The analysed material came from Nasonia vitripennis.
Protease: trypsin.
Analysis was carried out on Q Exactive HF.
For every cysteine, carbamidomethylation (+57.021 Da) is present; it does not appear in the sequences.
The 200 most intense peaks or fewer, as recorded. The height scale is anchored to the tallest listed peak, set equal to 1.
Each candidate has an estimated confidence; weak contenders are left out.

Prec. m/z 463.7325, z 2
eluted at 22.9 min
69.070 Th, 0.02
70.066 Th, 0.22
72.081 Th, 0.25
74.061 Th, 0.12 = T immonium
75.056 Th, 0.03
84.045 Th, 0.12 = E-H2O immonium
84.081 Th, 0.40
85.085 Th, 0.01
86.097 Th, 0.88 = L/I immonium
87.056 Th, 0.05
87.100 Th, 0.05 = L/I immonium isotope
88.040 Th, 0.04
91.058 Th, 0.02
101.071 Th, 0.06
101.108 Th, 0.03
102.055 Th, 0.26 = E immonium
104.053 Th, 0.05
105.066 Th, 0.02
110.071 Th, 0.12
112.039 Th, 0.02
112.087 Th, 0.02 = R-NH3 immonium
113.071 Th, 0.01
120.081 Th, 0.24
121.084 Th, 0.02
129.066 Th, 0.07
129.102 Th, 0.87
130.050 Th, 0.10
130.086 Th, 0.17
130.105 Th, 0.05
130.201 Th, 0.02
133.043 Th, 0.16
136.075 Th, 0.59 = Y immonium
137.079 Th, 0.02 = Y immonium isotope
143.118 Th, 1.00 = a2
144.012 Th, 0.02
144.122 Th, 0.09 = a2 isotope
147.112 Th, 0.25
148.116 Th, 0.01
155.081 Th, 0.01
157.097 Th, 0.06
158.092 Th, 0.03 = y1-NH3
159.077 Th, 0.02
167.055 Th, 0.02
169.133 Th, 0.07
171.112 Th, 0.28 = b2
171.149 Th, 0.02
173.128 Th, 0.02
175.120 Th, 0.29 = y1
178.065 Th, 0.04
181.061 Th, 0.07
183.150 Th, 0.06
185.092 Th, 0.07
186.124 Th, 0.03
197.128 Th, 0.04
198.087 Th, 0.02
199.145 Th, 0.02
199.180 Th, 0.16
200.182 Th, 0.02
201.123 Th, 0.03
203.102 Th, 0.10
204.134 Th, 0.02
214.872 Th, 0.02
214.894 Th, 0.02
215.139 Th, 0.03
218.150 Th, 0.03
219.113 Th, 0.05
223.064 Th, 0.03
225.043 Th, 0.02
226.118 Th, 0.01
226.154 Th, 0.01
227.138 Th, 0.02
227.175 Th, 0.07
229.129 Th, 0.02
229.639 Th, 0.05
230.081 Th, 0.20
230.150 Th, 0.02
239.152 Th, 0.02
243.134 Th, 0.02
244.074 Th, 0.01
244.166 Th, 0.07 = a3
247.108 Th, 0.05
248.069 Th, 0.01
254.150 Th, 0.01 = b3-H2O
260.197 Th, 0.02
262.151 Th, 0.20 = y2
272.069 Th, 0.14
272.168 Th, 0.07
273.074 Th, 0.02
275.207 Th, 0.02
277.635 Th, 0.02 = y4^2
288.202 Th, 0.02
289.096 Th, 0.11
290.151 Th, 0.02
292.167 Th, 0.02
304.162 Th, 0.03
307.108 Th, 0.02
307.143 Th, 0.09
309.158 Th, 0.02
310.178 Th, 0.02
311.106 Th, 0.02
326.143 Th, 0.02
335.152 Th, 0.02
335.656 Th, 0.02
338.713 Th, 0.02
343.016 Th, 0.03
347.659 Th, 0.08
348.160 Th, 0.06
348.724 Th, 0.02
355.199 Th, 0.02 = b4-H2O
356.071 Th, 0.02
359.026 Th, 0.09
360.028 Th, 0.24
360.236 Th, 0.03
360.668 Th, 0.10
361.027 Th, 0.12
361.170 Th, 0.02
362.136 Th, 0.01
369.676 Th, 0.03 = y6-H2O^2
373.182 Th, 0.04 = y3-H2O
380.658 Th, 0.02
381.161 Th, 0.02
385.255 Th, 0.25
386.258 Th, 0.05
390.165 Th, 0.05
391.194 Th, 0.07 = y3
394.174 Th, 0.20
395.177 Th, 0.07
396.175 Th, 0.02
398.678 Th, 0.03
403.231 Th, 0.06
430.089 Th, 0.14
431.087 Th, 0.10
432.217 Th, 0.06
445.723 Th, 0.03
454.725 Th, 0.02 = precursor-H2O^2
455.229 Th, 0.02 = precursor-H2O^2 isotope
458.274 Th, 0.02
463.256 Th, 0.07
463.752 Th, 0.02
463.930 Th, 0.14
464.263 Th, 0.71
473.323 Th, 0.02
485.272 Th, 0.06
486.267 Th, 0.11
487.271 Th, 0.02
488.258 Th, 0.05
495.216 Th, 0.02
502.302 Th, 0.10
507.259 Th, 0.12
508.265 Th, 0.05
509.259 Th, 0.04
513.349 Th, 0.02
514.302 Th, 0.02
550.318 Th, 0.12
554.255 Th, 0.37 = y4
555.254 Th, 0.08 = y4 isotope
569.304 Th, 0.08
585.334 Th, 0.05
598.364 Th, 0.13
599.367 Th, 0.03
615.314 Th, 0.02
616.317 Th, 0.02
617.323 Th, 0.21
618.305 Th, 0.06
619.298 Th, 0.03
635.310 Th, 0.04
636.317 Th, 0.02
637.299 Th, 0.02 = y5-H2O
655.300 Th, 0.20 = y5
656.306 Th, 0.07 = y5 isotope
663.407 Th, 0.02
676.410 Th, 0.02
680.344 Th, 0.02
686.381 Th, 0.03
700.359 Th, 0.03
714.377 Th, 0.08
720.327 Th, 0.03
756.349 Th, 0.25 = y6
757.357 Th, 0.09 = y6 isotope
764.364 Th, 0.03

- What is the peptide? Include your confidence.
  GITTYESR (confidence 99%)

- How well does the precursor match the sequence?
  Error -0.1 ppm vs. calculated m/z 463.7325.

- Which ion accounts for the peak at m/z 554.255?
  The identity of the m/z 554.255 peak is y4: the last 4 residues (YESR), charge 1+.